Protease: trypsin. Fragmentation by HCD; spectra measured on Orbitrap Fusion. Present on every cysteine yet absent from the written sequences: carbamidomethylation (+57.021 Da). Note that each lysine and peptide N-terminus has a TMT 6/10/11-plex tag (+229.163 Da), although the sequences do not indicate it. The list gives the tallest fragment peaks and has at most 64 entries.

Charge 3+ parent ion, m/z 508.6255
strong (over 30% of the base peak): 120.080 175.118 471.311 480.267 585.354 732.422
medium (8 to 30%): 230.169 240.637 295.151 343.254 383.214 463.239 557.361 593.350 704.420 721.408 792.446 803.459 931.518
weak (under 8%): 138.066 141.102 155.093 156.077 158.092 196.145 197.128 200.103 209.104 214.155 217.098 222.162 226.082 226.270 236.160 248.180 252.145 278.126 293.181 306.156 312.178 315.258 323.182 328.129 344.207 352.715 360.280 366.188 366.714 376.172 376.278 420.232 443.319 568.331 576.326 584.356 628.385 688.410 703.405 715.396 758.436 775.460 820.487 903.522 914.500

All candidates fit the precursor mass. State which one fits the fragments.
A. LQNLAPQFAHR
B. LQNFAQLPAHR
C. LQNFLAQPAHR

The answer is B, LQNFAQLPAHR. How many b and y ions does each candidate match? 6 for A, 14 for B and 10 for C.

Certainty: 0.99
What each peak is:
- 120.08: imm F
- 585.35: b3
- 480.27: y4
- 471.31: b2
- 175.12: y1
- 732.42: b4
- 343.25: b1
- 803.46: b5
- 721.41: y6
- 593.35: y5
- 240.64: y4 2+
- 931.52: b6
- 557.36: a3
- 230.17: whole tag
- 463.24: y4-NH3
- 383.21: y3
- 295.15: y2-NH3
- 792.45: y7
- 312.18: y2
- 306.16: internal PAH
- 315.26: a1
- 200.10: internal AQ
- 775.46: a5
- 903.52: a6
- 158.09: y1-NH3
- 366.19: y3-NH3
- 209.10: internal AH
- 443.32: a2
- 914.50: b6-NH3
- 568.33: b3-NH3
- 715.40: b4-NH3
- 576.33: y5-NH3